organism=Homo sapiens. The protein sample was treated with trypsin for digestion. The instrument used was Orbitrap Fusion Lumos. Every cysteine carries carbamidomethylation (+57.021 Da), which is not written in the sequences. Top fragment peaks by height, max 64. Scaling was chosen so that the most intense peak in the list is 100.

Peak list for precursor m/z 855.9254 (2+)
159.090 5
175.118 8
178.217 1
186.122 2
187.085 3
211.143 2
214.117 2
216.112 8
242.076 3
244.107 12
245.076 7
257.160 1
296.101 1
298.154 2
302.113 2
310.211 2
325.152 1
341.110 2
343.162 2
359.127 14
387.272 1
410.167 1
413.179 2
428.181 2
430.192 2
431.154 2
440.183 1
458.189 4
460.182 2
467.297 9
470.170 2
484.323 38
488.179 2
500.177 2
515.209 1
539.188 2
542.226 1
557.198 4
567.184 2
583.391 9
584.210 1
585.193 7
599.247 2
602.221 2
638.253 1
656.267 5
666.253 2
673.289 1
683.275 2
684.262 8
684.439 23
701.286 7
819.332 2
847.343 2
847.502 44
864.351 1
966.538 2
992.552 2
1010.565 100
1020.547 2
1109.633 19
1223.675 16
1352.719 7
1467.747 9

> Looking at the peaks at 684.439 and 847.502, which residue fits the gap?
Gap of 163.063 observed, consistent with residue mass 163.063 for tyrosine (Y).

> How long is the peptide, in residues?
It has 14 residues.

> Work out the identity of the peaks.
mz,ion
1010.565,y8
847.502,y7
484.323,y4
684.439,y6
1109.633,y9
1223.675,y10
244.107,b2
583.391,y5
467.297,y4-NH3
1467.747,y12
175.118,y1
216.112,a2
684.262,b6-NH3
701.286,b6
585.193,b5-NH3
1352.719,y11
245.076,internal DE
159.090,imm W
458.189,internal DENV
488.179,b4
602.221,b5
992.552,y8-H2O
431.154,internal WDE
302.113,internal WD
211.143,internal PL
343.162,internal ENV
470.170,b4-H2O
683.275,b6-H2O
460.182,a4
214.117,internal NV
186.122,internal NV-CO
310.211,internal VPL
428.181,internal YYT
864.351,b7
584.210,b5-H2O
387.272,y3
325.152,internal ENV-H2O
257.160,y2-NH3
673.289,a6
410.167,internal YYT-H2O

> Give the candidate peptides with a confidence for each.
GWDENVYYTVPLVR
Certainty: 0.99
Not ruled out: none in contention

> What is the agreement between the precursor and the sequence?
The computed m/z is 855.9279; the error is therefore -3.0 ppm.